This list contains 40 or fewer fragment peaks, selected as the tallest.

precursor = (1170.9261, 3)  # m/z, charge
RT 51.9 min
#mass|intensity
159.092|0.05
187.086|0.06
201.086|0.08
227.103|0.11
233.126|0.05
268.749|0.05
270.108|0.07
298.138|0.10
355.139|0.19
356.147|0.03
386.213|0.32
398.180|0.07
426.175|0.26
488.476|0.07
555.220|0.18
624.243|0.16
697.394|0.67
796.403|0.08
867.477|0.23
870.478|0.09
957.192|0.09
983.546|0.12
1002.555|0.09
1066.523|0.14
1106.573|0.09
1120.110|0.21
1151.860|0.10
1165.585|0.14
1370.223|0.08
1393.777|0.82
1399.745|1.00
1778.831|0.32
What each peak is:
y4	386.213
y8	870.478
y13	1393.777
y13++	697.394
y22++	1120.110
y27++	1399.745
b3	355.139
b4	426.175
b5	555.220
b18	1778.831
b6-H2O	624.243
a4	398.180
int AE	201.086
int PE	227.103
int APE	298.138
immonium W	159.092
Best hit: (pyro)-QGWAESAPYDAIHVGAAAPEIPEALIDQLKPGGR
Match confidence: 90%
Molecular formula: C158H240N42O49
Monoisotopic mass: 3509.7579 Da
Backbone bonds with an ion: 9 of 33
From protein: Protein-L-isoaspartate O-methyltransferase (AN1_LOCUS15174, A0A654FDX5)

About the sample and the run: The sample was obtained from Arabidopsis thaliana. Digestion protease: trypsin.